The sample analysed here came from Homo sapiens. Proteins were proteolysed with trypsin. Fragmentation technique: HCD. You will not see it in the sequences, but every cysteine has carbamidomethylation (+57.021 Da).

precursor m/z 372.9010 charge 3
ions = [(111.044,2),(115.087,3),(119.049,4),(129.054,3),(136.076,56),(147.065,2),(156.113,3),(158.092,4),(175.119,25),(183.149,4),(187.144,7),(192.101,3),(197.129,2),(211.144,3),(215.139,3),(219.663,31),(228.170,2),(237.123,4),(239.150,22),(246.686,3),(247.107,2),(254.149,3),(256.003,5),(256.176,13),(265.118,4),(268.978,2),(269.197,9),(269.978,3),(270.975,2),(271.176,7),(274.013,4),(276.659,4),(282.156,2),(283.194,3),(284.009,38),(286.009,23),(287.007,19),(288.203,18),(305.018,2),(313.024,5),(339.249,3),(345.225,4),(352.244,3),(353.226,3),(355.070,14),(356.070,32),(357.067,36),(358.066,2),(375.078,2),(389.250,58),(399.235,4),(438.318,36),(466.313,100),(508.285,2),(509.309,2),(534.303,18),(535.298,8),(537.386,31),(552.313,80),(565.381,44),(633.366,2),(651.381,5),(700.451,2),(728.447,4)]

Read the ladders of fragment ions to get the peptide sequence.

The neutral mass calculated from the precursor m/z 372.9010 and charge 3+ is 1115.681 Da.

From a start of water plus a proton (19.018), the y ions read from the C-terminal end:
y1 175.119: +156.101 = R
y2 288.203: +113.084 = L/I
y3 389.250: +101.047 = T
y4 552.313: +163.063 = Y
y5 651.381: +99.068 = V
End of the y ladder to MH+: 465.31 = an unassigned stretch

b ladder, read from the N-terminal end, beginning with a proton (1.007):
b2 256.176: +255.169 = a gap that fits R + V (order open)
b3 353.226: +97.050 = P
b4 466.313: +113.087 = L/I
b5 565.381: +99.068 = V
b6 728.447: +163.066 = Y
(MH+ - H2O) less the final b ion: 370.23 = an unassigned stretch

Sequence with mass gaps: (255.169 Da)PLVYTLR. Any L could be I.

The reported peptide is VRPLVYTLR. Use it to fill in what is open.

VR weighs 255.170, for the gap of 255.169.
Total: 1115.682 Da calculated, 1115.681 Da from the precursor.

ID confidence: confident
Identified fragments: b4 (466.31), y4 (552.31), y3 (389.25), immonium Y (136.08), b5 (565.38), a4 (438.32), a5 (537.39), y1 (175.12), b2-NH3 (239.15), y4-H2O (534.30), y2 (288.20), b2 (256.18), int. TL-CO (187.14), y2-NH3 (271.18), y5 (651.38), int. PL-CO (183.15), b6 (728.45), int. YT (265.12), int. YT-CO (237.12), y4²⁺ (276.66), y1-NH3 (158.09), int. TL (215.14), b3 (353.23), b5²⁺ (283.19), int. PL (211.14), a6 (700.45), int. YT-H2O (247.11), y5-H2O (633.37), int. TL-H2O (197.13), y8²⁺ (509.31)